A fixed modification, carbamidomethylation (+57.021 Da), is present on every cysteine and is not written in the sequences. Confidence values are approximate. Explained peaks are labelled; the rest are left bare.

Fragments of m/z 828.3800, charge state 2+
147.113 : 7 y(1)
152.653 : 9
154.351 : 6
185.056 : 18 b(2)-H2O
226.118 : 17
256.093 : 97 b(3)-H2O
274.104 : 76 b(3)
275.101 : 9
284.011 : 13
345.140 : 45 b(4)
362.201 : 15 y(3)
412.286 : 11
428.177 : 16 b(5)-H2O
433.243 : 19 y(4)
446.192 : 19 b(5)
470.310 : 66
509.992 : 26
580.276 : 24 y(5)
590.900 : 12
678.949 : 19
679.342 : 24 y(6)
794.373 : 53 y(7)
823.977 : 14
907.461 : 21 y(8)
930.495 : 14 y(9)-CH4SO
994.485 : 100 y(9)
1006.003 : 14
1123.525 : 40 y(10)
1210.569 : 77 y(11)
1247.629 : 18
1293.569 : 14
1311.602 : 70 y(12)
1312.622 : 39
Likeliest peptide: DSAATSESLDVM(ox)ASQK
Chance of being right: 99%
PTMs: oxidation on M12
Calculated mass: 1654.7356 Da
Protein match: Myelin basic protein (MBP, P02686)
Position in protein: 123-138
Observed mass: 1654.745 Da

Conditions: The sample was taken from Homo sapiens. The method of fragmentation was HCD.